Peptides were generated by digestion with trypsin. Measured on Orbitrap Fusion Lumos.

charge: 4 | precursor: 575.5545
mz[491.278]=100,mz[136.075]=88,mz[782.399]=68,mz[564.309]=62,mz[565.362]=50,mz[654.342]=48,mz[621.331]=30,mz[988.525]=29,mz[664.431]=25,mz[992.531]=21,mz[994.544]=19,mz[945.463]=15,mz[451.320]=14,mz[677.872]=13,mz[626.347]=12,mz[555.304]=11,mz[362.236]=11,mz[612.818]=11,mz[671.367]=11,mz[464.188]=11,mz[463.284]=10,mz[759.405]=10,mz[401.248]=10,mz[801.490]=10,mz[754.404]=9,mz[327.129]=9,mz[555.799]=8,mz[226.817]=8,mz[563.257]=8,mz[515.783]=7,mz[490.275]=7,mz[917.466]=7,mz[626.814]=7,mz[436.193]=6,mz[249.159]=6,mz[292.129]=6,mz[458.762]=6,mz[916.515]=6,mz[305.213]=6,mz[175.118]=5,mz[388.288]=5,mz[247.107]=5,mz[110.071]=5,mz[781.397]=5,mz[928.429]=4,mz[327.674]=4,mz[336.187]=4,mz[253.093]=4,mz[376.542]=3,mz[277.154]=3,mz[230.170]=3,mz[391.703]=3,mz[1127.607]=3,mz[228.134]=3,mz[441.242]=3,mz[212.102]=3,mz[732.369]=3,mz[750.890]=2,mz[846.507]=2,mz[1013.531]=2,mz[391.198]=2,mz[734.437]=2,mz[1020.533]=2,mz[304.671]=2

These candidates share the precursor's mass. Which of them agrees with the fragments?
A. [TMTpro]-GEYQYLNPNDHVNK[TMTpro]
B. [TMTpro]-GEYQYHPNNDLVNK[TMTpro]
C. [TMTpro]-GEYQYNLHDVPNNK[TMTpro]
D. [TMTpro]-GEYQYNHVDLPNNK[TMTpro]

Best fit: A
b and y ions matched to peaks: 19 for A, 10 for B, 12 for C and 9 for D.

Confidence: 99%
Fragment ions: {"491.278": "b2", "136.075": "imm Y", "782.399": "b4", "564.309": "y7^2", "565.362": "y2", "654.342": "b3", "621.331": "y8^2", "664.431": "y3", "945.463": "b5", "451.320": "y1", "677.872": "y9^2", "626.347": "a3", "555.304": "y7-18^2", "362.236": "b1", "612.818": "y8-17^2", "464.188": "internal PNDH", "463.284": "a2", "759.405": "y10^2", "401.248": "y4^2", "801.490": "y4", "754.404": "a4", "327.129": "internal PND", "555.799": "y7-17^2", "563.257": "internal PNDHV", "515.783": "y6^2", "917.466": "a5", "249.159": "internal YL-28", "292.129": "internal YQ", "458.762": "y5^2", "916.515": "y5", "305.213": "cleaved tag", "110.071": "imm H", "928.429": "b5-17", "253.093": "internal DH", "376.542": "y7^3", "277.154": "internal YL", "1127.607": "y7", "228.134": "internal LN", "212.102": "internal NP", "750.890": "y10-17^2", "1013.531": "y6-17", "391.198": "internal YLN"}